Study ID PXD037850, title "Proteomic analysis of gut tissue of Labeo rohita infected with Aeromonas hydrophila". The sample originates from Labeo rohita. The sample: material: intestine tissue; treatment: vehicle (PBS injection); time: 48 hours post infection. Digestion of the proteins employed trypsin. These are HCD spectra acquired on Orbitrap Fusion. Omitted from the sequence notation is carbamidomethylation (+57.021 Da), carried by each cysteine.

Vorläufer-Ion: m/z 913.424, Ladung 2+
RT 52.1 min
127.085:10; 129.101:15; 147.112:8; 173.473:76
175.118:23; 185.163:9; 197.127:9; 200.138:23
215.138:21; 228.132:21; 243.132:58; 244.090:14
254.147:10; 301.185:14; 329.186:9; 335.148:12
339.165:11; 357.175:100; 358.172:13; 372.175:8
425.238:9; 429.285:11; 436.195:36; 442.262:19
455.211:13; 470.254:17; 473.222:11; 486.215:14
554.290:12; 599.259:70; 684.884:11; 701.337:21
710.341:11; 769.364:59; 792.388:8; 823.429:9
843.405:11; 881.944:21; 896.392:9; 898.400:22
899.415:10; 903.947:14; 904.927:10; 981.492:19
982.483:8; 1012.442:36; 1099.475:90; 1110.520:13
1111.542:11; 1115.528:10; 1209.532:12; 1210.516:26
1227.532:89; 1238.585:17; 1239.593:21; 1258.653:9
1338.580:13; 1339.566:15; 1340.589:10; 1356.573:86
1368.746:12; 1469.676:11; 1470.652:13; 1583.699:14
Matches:
* IENLEQSNEGIYTCR (prob. 0.99)
Modifications: only the fixed ones
Share of listed intensity explained: 61%
Stretches of unproven order: I1-E2, G10-I11
Identified fragments:
357.175: b3
1099.475: y9
1227.532: y10
1356.573: y11
599.259: y4
769.364: y6
243.132: b2
1012.442: y8
436.195: y3
1210.516: y10-NH3
200.138: int. NL-CO
175.118: y1
898.400: y7
215.138: a2
228.132: int. NL
442.262: a4
470.254: b4
1583.699: y13
486.215: int. ENLE
244.090: int. EN
335.148: y2
1209.532: y10-H2O
339.165: b3-H2O